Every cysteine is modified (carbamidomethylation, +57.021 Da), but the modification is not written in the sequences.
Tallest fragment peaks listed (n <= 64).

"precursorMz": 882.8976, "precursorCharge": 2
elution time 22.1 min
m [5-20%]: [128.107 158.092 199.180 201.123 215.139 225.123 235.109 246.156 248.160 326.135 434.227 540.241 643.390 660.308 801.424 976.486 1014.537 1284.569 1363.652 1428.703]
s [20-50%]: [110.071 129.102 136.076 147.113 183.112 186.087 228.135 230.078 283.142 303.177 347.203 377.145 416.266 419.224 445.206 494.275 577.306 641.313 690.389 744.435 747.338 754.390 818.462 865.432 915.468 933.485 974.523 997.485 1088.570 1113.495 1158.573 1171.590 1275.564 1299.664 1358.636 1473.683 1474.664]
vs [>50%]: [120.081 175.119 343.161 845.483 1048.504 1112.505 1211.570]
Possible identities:
1) INDFYDDQLM[Oxidation]FTAR - 99%
Elemental formula: C78H113N19O26S
Calculated monoisotopic mass: 1763.7825 Da
Matched intensity: 48%
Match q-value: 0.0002
Protein: Outer membrane protein beta-barrel domain-containing protein (VC_1154, Q9KSV2)
Residues: 166-179
Precursor neutral mass: 1763.781 Da
Residues whose order the peaks leave open: I1-N2, D7-Q8
Peak assignments: 120.081 is imm F | 136.076 is imm Y | 158.092 is y1-NH3+ | 175.119 is y1+ | 228.135 is b2+ | 246.156 is y2+ | 326.135 is b3-NH3+ | 343.161 is b3+ | 347.203 is y3+ | 377.145 is int NDF | 494.275 is y4+ | 577.306 is y5-CH4SO+ | 641.313 is y5+ | 690.389 is y6-CH4SO+ | 754.390 is y6+ | 865.432 is y7-NH3+ | 933.485 is y8-CH4SO+ | 997.485 is y8+ | 1048.504 is y9-CH4SO+ | 1112.505 is y9+ | 1211.570 is y10-CH4SO+ | 1275.564 is y10+ | 1358.636 is y11-CH4SO+

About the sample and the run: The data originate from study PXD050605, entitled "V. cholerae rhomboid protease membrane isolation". Derived from Vibrio cholerae O1 biovar El Tor str. N16961. Experimental condition: strain: N16961; material: membrane fraction; fraction: gel band 10. The proteins were cleaved with trypsin. Mass spectrometer used: Orbitrap Fusion Lumos.